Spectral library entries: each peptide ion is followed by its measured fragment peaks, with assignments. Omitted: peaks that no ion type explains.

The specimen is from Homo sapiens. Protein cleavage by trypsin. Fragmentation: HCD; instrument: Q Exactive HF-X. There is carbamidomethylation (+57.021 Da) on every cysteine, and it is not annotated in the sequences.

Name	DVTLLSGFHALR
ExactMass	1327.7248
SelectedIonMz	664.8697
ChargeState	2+
M/Z       Int.      ion
=============================
110.071   187       imm(H)
120.080   257       imm(F)
175.119   236       y1
187.107   536       a2
201.125   203       int. VT
215.102   221       b2
298.139   467       b3-H2O
316.149   369       b3
411.222   208       b4-H2O
787.418   1000      y7
900.501   523       y8
1114.641  265       y10
//
Confidence in the match: 99%

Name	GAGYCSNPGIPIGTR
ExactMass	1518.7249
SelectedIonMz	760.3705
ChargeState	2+
M/Z       Int.      ion
=============================
101.071   505       a2
129.066   119       b2
133.043   106       imm(C(cam))
136.076   268       imm(Y)
321.156   188       a4
333.189   86        y3
349.149   67        b4
543.325   987       y5
751.369   202       prec-H2O++
810.483   1000      y8
924.520   172       y9
977.411   100       b10
1011.559  324       y10
1171.581  206       y11
//
Confidence in the match: 99%

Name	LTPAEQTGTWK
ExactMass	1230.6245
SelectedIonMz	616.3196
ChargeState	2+
M/Z       Int.      ion
=============================
129.102   71        y1-H2O
130.086   34        y1-NH3
141.102   204       int. PA-CO
147.112   64        y1
159.091   42        imm(W)
169.097   188       int. PA
187.144   242       a2
197.129   31        b2-H2O
215.139   145       b2
230.114   178       int. QT
270.144   35        int. TPA
298.140   58        int. PAE
333.191   63        y2
426.198   59        int. PAEQ
491.259   80        y4
500.247   106       y9-H2O++
509.253   1000      y9++
592.307   75        y5
703.344   45        y6-NH3
720.365   81        y6
831.405   61        y7-H2O
849.410   263       y7
920.443   384       y8
1017.503  357       y9
//
Confidence in the match: 99%